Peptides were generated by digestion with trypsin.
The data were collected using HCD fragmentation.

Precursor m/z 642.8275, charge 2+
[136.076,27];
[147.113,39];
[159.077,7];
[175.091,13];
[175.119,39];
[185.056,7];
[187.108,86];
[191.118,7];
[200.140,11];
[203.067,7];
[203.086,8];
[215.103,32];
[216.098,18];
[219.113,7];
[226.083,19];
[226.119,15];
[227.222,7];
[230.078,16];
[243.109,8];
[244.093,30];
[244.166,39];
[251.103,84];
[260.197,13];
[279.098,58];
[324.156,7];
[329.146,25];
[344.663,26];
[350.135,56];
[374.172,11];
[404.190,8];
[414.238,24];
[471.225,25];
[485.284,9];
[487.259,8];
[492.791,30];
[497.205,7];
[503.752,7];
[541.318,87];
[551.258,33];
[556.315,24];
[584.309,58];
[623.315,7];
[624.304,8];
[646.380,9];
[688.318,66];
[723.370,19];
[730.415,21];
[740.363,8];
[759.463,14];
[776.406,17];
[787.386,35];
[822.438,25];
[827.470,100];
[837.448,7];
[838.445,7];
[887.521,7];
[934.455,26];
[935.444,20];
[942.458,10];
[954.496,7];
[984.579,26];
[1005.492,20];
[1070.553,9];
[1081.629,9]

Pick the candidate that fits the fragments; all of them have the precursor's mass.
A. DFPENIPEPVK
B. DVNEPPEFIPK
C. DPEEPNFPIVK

B: DVNEPPEFIPK.

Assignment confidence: 0.99
Explained peaks: y(1) = 147.113, a(2) = 187.108, b(2) = 215.103, y(2) = 244.166, int EPP = 324.156, b(3) = 329.146, int PEF = 374.172, y(7)^2+ = 414.238, int PPEF = 471.225, int PEFI = 487.259, int PPEFI = 584.309, y(6) = 730.415, y(7) = 827.470, y(9) = 1070.553